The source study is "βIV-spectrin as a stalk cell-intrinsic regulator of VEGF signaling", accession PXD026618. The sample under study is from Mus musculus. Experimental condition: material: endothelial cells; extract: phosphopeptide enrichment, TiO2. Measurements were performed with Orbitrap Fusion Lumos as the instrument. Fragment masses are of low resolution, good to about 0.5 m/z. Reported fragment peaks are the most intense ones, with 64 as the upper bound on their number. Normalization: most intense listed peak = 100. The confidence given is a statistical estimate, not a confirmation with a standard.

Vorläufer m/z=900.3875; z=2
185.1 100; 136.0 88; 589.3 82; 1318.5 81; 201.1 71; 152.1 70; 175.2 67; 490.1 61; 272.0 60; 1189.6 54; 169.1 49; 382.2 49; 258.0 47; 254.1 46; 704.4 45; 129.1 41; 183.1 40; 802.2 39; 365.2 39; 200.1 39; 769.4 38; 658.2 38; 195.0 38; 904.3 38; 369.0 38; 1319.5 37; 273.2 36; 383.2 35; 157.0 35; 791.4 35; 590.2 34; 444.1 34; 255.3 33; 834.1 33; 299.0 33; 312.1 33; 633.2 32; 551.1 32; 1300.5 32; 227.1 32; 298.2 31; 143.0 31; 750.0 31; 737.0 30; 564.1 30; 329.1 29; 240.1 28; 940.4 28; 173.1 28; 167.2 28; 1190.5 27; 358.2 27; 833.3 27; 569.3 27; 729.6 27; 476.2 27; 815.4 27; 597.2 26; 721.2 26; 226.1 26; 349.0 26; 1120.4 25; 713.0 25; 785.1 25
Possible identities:
  LAAQES(ph)SEAEDVTVDR - 0.85
  LAAQESS(ph)EAEDVTVDR - 0.15
Too few site-determining ions to place the modification firmly.
Molecular formula: C69H115N20O34P | Calculated monoisotopic mass: 1798.7622 Da | Share of listed intensity explained: 30% | Cleavages seen: 8 of 15 | Species: Mus musculus | Neutral mass: 1798.760 Da | Stretches of unproven order: L1-A2, A3-S6, S7-E8, T13-D15
Ions assigned (top candidate):
ion	m/z
a2+ or y1-H2O+	157.0
b2-H2O+	167.2
y1+	175.2
b2+	185.1
y4+	490.1
y5+	589.3
y5+ M+1	590.2
y6+	704.4
y7-H2O+	815.4
y7+	833.3
y8+	904.3
y10+	1120.4
y11-H3PO4+	1189.6
y11-H3PO4+ M+1	1190.5
y12-H3PO4+	1318.5
y12-H3PO4+ M+1	1319.5